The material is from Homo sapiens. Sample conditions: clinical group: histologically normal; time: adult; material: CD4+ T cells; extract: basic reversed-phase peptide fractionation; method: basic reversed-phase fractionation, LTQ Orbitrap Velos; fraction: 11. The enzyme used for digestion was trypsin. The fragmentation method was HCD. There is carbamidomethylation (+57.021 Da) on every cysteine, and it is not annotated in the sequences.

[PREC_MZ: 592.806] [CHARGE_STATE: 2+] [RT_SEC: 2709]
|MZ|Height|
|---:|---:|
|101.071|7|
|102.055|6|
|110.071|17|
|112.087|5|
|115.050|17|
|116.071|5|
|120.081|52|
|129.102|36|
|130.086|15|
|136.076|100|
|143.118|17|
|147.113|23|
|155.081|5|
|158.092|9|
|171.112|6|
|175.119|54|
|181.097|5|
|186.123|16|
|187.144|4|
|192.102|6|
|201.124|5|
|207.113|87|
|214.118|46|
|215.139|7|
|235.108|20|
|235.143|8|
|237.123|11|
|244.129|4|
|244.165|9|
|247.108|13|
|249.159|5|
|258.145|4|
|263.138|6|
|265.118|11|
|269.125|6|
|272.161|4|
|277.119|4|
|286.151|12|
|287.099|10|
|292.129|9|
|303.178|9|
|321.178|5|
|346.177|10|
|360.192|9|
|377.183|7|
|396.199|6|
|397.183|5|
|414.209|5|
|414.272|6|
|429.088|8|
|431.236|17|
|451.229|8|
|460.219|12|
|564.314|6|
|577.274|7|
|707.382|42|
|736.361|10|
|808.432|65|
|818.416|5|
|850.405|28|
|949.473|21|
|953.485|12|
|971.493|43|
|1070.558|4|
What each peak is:
175.12 y1 +R
303.18 y2 +Q
431.24 y3 +Q
707.38 y5 +LY
808.43 y6 +T
971.49 y7 +Y
1070.56 y8 +V
115.05 b1 +[Carbamyl]-A
214.12 b2 +V
377.18 b3 +Y
158.09 y1-NH3
286.15 y2-NH3
414.21 y3-NH3
577.27 y4-NH3
953.49 y7-H2O
460.22 b4-H2O
736.36 b6-H2O
186.12 a2
187.14 TL-CO internal
215.14 TL internal
235.14 VY-CO internal
237.12 YT-CO internal
247.11 YT-H2O internal
263.14 VY internal
265.12 YT internal
292.13 YQ internal
101.07 imm Q
112.09 imm R-NH3
136.08 imm Y
Candidate sequences:
  [Carbamyl]-AVYTLYQQR 0.99
PTMs: carbamylation on the N-terminus; Chemical formula: C53H81N15O16; Theoretical neutral mass: 1183.5986 Da; Intensity explained: 55%; Bond coverage: 7 of 8; Protein: Testis-expressed protein 10 (TEX10, Q9NXF1); Location: 505-513; Neutral mass: 1183.597 Da